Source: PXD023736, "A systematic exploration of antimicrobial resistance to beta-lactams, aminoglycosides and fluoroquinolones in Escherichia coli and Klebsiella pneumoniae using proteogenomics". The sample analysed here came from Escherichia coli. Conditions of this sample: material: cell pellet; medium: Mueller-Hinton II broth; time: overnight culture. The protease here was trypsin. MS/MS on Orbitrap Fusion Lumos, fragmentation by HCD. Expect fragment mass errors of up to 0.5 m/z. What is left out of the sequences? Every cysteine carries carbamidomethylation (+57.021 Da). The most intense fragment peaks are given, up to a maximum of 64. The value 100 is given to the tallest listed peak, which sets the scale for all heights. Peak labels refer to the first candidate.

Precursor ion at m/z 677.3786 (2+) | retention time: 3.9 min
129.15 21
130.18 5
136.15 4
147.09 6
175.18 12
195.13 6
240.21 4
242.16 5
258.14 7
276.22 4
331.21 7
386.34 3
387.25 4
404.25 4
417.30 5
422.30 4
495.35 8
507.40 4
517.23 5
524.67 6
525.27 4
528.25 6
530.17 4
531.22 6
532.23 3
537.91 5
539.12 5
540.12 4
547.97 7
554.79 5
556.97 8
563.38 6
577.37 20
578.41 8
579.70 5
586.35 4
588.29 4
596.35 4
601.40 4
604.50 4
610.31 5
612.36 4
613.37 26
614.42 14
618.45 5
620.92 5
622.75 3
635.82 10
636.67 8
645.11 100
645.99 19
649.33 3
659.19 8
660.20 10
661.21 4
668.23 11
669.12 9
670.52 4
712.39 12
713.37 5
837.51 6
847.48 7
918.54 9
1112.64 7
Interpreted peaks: y1-H2O (129.15); p-H2O++ (668.23); y8 (918.54); y10++ (556.97); y10 (1112.64); y2-H2O (258.14); y7 (847.48); y1 (147.09); b8 (837.51); b2 (242.16); y4 (517.23); y5 (618.45); y11++ (620.92); y3-NH3 (387.25); b5 (507.40); y2 (276.22); y3 (404.25); y5-NH3 (601.40)
Suggested sequence: LKGHATQTLQEK
Posterior probability: 0.99
Other contenders: none
Modifications: none
Theoretical neutral mass: 1352.7412 Da
Precursor mass error: +1.1 ppm
Cleavages seen: 9 of 11
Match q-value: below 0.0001
Protein match: Gamma-glutamyl-gamma-aminobutyrate hydrolase (puuD, Q8X7G2)
Organism: Escherichia coli